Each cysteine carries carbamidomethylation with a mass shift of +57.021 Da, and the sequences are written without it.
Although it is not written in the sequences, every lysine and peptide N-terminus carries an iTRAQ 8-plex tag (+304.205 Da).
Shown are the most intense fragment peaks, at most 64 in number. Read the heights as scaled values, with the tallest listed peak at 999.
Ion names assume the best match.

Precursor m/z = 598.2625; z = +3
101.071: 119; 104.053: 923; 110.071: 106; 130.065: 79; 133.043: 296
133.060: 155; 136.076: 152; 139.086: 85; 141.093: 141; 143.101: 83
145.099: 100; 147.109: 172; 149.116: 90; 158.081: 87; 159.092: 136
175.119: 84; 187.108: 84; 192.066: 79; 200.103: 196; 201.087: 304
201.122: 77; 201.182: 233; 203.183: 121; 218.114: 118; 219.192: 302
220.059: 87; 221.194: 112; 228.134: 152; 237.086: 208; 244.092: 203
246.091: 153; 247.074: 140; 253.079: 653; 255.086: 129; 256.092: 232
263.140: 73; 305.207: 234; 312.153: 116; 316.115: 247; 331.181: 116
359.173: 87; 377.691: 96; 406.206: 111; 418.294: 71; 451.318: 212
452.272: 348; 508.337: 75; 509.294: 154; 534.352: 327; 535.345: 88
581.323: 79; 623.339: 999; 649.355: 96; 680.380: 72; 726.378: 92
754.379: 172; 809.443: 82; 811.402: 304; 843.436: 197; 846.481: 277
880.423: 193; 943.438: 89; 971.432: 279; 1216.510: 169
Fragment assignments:
218.114: y2
452.272: b1
509.294: b2
623.339: b3
754.379: b4
811.402: b5
971.432: b6
1216.510: b9
200.103: y2-H2O
201.087: y2-NH3
316.115: y3-NH3
943.438: a6
228.134: GGL internal
246.091: MGG internal
359.173: MGGL internal
101.071: immonium Q
104.053: immonium M
133.043: immonium C(cam)
Candidate peptides:
- FGNMGCMGGLMDQA: near certain, 99%
Modifications: only the fixed ones
Mass error: -3.5 ppm
Measured neutral mass: 1791.766 Da
Specificity: one end was not made by the enzyme

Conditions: Material from Penaeus vannamei was analysed. The sample: material: hepatopancreas; treatment: white spot syndrome virus infection; time: 12 h post infection. Protease used: trypsin. MS used: Q Exactive HF.